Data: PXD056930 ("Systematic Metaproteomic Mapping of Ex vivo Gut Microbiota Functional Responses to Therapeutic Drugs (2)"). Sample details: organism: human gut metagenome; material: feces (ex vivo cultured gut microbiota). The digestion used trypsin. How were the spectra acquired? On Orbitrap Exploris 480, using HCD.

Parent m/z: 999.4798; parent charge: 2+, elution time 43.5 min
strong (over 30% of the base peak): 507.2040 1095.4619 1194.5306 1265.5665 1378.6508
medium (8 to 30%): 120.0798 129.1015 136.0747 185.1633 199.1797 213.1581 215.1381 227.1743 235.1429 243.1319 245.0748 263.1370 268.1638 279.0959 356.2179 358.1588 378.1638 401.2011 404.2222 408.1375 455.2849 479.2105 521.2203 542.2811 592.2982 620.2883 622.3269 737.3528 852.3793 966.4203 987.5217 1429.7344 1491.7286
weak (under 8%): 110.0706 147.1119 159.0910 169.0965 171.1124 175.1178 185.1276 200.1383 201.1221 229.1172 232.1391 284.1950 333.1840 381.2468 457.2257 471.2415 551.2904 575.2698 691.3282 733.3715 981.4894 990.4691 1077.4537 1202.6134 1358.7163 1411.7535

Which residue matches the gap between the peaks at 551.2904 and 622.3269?
Gap 71.0365: alanine (A), residue mass 71.0371.

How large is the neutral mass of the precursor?
Subtract 1.00728 from the m/z and multiply the result by 2: 1996.945 Da.

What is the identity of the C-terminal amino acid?
That is arginine (R).

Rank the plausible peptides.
{"VYDEIIAVENDDAFATGR": "99%"}

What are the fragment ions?
m/z 175.1178: y1+
m/z 232.1391: y2+
m/z 333.1840: y3+
m/z 404.2222: y4+
m/z 551.2904: y5+
m/z 622.3269: y6+
m/z 737.3528: y7+
m/z 852.3793: y8+
m/z 966.4203: y9+
m/z 1095.4619: y10+
m/z 1194.5306: y11+
m/z 1265.5665: y12+
m/z 1378.6508: y13+
m/z 1491.7286: y14+
m/z 263.1370: b2+
m/z 378.1638: b3+
m/z 507.2040: b4+
m/z 620.2883: b5+
m/z 733.3715: b6+
m/z 1077.4537: y10-H2O+
m/z 235.1429: a2+
m/z 479.2105: a4+
m/z 592.2982: a5+
m/z 990.4691: prec-H2O++
m/z 171.1124: int AV
m/z 185.1276: int IA
m/z 199.1797: int II-CO
m/z 201.1221: int VE-CO
m/z 215.1381: int EI-CO
m/z 227.1743: int II
m/z 229.1172: int VE
m/z 243.1319: int EI
m/z 245.0748: int DE
m/z 279.0959: int YD
m/z 284.1950: int IAV
m/z 356.2179: int EII
m/z 358.1588: int DEI
m/z 408.1375: int YDE
m/z 471.2415: int DEII
m/z 521.2203: int YDEI
m/z 120.0798: imm. F
m/z 136.0747: imm. Y

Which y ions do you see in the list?
y1, y2, y3, y4, y5, y6, y7, y8, y9, y10, y11, y12, y13 and y14.